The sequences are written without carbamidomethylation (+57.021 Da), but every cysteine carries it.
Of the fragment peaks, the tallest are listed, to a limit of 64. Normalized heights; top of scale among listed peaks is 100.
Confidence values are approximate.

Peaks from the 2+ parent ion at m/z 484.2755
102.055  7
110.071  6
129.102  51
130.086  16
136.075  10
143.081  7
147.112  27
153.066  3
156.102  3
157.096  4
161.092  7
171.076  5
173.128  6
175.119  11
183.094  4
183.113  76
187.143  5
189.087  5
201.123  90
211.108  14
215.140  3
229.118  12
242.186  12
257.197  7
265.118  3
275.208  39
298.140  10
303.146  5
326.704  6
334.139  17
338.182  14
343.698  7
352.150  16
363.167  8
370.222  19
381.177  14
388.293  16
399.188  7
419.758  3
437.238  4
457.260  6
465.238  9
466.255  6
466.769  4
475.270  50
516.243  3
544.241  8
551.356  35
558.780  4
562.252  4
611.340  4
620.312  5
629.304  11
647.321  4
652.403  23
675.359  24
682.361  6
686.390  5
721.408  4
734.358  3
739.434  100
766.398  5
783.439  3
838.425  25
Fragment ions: a1 at 102.055, y1-H2O at 129.102, y1-NH3 at 130.086, imm(Y) at 136.075, y1 at 147.112, int. ST-CO at 161.092, int. ST-H2O at 171.076, int. ST at 189.087, a2 at 201.123, b2-H2O at 211.108, b2 at 229.118, int. IK at 242.186, y2-H2O at 257.197, int. TY at 265.118, y2 at 275.208, b3-H2O at 298.140, y5++ at 326.704, int. STY-H2O at 334.139, int. STY at 352.150, y6++ at 370.222, y3 at 388.293, b4-H2O at 399.188, y7++ at 419.758, precursor-H2O++ at 475.270, y4 at 551.356, b5-H2O at 562.252, y5 at 652.403, y6 at 739.434
Proposed sequence: EVSTYIKK (confidence 0.99)
Formula: C44H74N10O14 | Calculated monoisotopic mass: 966.5386 Da | Intensity explained: 65% | Bond coverage: 7 of 7 | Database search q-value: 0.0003 | Observed mass: 966.536 Da

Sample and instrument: Sample species: Homo sapiens. The sample: material: retinal pigment epithelium, organelle-enriched fraction; clinical group: no AMD (Minnesota Grading System stage 1). Proteins were proteolysed with trypsin. Acquired on Orbitrap Fusion Lumos.